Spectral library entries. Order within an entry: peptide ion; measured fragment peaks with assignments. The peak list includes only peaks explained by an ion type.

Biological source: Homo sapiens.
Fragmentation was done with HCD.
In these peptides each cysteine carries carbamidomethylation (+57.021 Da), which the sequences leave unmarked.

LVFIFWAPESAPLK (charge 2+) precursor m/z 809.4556
120.08 [80.7] (imm F), 129.10 [13.6] (y1-H2O), 130.09 [6.9] (y1-NH3),
147.11 [20.3] (y1), 159.09 [12.1] (imm W), 169.10 [4.9] (internal AP),
183.15 [12.1] (internal PL-CO), 185.16 [59.3] (a2), 211.14 [13.4] (internal PL),
213.16 [100.0] (b2), 227.10 [11.8] (internal PE), 233.16 [44.2] (internal FI-CO),
247.14 [9.7] (internal VF), 260.20 [6.1] (y2), 261.16 [33.0] (internal FI),
296.12 [6.8] (internal PES-H2O), 298.14 [2.1] (internal APE), 306.16 [6.2] (internal FW-CO),
314.14 [5.8] (internal PES), 334.15 [13.7] (internal FW), 339.24 [4.8] (y3-H2O),
357.25 [71.8] (y3), 360.23 [64.2] (b3), 385.17 [11.4] (internal APES),
405.19 [9.8] (internal FWA), 408.23 [11.9] (internal FIF), 428.29 [13.4] (y4),
445.32 [5.4] (a4), 447.24 [7.6] (internal IFW), 473.31 [5.0] (b4),
507.30 [3.7] (internal VFIF), 515.32 [20.5] (y5), 518.28 [4.1] (internal IFWA),
595.31 [4.3] (internal PESAPL), 723.40 [5.9] (y7-H2O), 741.41 [78.3] (y7),
812.45 [40.8] (y8), 998.53 [30.7] (y9), 1145.60 [22.9] (y10),
1258.67 [4.0] (y11)
Assignment confidence: near certain

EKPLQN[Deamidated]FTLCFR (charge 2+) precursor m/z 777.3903
120.08 [16.5] (imm F), 175.12 [11.2] (y1), 183.15 [37.0] (internal PL-CO),
211.14 [22.0] (internal PL), 215.14 [2.7] (internal TL), 240.13 [44.7] (b2-H2O),
258.14 [3.3] (b2), 322.19 [2.6] (y2), 339.20 [11.8] (internal PLQ),
355.20 [2.4] (b3), 454.23 [4.8] (internal PLQN[Deamidated]), 482.22 [9.8] (y3),
534.75 [4.0] (y8-H2O++), 543.75 [2.8] (y8++), 595.30 [10.0] (y4),
640.31 [11.8] (y10-NH3++), 648.82 [60.2] (y10++), 681.33 [2.9] (b11-H2O++),
696.35 [20.9] (y5), 712.87 [3.1] (y11++), 768.39 [12.6] (p-H2O++),
843.42 [33.4] (y6), 958.44 [51.4] (y7), 1069.48 [10.1] (y8-NH3),
1086.50 [56.3] (y8), 1199.59 [25.7] (y9), 1296.64 [100.0] (y10)
Assignment confidence: near certain

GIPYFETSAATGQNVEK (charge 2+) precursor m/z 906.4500
120.08 [8.8] (imm F), 136.08 [10.2] (imm Y), 147.11 [8.7] (y1),
233.13 [100.0] (internal PY-CO), 261.13 [68.3] (internal PY), 276.16 [11.6] (y2),
408.19 [48.5] (internal PYF), 537.24 [25.9] (internal PYFE), 638.28 [22.9] (internal PYFET),
674.35 [48.4] (y6), 725.32 [12.0] (internal PYFETS), 775.39 [80.9] (y7),
812.38 [14.0] (y15-H2O++), 812.88 [15.4] (y15-NH3++), 821.39 [86.0] (y15++),
846.44 [51.8] (y8), 917.48 [53.4] (y9), 1004.51 [63.1] (y10),
1105.56 [90.9] (y11), 1234.59 [23.0] (y12), 1381.67 [60.6] (y13)
Assignment confidence: near certain

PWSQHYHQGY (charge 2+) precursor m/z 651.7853
136.08 [21.1] (imm Y), 159.09 [33.6] (imm W), 182.08 [29.3] (y1),
186.09 [8.4] (internal QG), 256.14 [100.0] (a2), 266.12 [26.6] (internal QH),
284.14 [83.0] (b2), 301.13 [27.4] (internal HY), 349.15 [45.7] (y3-H2O),
350.13 [12.3] (y3-NH3), 353.16 [14.8] (b3-H2O), 367.16 [19.1] (y3),
371.17 [16.0] (b3), 429.19 [18.4] (internal QHY), 468.71 [21.7] (b7++),
499.23 [11.6] (b4), 504.22 [58.5] (y4), 516.22 [24.9] (internal SQHY),
532.74 [27.6] (b8++), 539.24 [9.0] (internal WSQH), 561.25 [18.8] (b9++),
566.25 [9.3] (internal QHYH), 594.75 [15.8] (y9-NH3++), 603.26 [22.3] (y9++),
608.29 [11.6] (a5), 636.29 [26.9] (b5), 643.27 [21.1] (p-NH3++),
667.28 [27.9] (y5), 771.36 [12.5] (a6), 781.34 [37.9] (b6-H2O),
799.35 [35.9] (b6), 804.34 [36.2] (y6), 908.42 [13.7] (a7),
915.38 [11.2] (y7-NH3), 936.41 [35.9] (b7), 1002.41 [19.8] (y8-NH3),
1019.43 [85.4] (y8), 1205.51 [21.2] (y9)
Assignment confidence: near certain